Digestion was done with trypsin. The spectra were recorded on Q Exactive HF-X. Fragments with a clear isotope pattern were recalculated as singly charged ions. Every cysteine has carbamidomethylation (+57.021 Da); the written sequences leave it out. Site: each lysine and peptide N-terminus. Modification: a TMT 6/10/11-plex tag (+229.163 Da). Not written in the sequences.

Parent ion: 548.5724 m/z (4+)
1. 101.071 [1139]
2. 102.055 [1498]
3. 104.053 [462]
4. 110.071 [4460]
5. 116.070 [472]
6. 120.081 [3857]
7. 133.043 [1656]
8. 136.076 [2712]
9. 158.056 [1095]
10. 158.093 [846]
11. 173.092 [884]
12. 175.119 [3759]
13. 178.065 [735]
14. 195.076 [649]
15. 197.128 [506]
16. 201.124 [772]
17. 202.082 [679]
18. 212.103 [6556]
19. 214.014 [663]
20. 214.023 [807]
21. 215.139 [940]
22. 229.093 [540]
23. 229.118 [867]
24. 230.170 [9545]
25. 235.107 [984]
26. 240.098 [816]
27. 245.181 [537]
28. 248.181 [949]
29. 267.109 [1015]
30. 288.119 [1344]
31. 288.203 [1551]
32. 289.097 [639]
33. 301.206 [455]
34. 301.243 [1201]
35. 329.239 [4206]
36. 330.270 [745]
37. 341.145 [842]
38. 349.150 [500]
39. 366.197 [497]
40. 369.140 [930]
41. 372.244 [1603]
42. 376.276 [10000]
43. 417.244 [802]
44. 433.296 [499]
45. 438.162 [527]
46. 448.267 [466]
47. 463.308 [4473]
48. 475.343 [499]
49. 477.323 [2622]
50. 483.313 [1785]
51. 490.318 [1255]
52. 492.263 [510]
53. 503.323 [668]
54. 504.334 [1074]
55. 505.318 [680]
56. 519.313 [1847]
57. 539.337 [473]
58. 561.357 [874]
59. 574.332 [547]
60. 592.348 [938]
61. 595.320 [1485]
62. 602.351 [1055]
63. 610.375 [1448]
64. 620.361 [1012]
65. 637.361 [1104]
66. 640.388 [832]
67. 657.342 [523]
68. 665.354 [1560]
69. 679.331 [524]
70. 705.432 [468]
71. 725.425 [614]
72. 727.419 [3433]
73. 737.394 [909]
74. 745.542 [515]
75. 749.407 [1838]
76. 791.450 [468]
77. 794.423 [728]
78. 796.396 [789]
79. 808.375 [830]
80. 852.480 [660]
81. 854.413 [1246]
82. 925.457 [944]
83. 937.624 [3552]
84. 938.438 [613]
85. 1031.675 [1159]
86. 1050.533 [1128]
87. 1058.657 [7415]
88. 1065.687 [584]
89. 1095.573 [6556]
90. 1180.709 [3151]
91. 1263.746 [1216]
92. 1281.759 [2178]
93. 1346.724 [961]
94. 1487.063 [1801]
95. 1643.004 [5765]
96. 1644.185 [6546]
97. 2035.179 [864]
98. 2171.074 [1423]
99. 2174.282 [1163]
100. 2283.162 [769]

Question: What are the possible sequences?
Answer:
1) VPGPKQDTVSNFSK (confidence 99%)

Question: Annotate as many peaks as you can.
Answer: y1 (376.276), whole tag (230.170), y2 (463.308), b1 (329.239), F immonium (120.081), b5 (937.624), b7 (1180.709), b8 (1281.759), b3 (483.313), y3 (610.375), b8-18 (1263.746), a1 (301.243), Q immonium (101.071), y5-17 (794.423), int(PGPKQD) (852.480), b10-18^2+ (725.425), b6 (1065.687), int(SNF) (349.150), b11^2+ (791.450)